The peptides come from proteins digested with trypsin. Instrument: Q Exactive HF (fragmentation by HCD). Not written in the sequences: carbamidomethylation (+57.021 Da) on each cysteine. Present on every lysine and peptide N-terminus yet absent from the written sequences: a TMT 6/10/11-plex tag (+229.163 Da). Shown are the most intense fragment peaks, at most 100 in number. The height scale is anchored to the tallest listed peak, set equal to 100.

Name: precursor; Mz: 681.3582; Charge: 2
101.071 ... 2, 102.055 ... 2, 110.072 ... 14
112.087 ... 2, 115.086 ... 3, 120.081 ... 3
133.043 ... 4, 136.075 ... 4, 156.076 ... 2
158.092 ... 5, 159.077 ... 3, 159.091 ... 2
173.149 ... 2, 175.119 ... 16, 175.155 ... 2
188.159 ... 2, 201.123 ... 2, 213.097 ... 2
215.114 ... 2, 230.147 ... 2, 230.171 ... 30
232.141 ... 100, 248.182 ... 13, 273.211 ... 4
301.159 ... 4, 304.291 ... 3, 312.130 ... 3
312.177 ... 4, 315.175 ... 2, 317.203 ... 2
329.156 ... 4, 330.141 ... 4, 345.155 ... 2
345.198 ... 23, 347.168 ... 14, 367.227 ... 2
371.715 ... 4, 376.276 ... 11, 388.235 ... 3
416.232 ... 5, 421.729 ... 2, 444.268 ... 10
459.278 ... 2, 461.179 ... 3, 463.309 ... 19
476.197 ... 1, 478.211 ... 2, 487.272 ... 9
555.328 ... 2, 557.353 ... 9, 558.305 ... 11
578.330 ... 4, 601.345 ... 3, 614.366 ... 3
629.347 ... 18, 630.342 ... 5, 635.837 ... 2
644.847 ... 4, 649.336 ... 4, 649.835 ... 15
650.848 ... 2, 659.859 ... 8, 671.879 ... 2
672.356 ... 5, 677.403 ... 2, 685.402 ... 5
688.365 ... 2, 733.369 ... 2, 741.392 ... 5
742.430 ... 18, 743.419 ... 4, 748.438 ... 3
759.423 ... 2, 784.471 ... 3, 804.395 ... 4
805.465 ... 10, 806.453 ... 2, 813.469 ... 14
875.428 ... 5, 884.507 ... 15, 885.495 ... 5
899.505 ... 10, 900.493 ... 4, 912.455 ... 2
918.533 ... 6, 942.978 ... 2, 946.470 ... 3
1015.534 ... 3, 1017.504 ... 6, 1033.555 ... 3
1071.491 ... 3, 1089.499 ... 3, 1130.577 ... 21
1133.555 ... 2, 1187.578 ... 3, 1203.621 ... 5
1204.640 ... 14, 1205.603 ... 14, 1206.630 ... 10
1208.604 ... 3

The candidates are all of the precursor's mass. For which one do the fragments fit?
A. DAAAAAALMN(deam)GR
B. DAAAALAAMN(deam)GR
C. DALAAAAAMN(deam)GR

Answer: B (DAAAALAAMN(deam)GR). The b and y ion matches total 18 for A, 20 for B and 14 for C.

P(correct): 0.99
What each peak is: 175.12 y1 | 232.14 y2 | 347.17 y3 | 478.21 y4 | 733.37 y7 | 804.40 y8 | 875.43 y9 | 946.47 y10 | 1017.50 y11 | 345.20 b1 | 416.23 b2 | 487.27 b3 | 558.31 b4 | 629.35 b5 | 742.43 b6 | 813.47 b7 | 884.51 b8 | 1015.53 b9 | 1130.58 b10 | 1187.58 b11 | 158.09 y1-NH3 | 215.11 y2-NH3 | 329.16 y3-H2O | 330.14 y3-NH3 | 461.18 y4-NH3 | 317.20 a1 | 388.24 a2 | 459.28 a3 | 672.36 parent-H2O(2+) | 112.09 imm(R-NH3) | 230.17 intact tag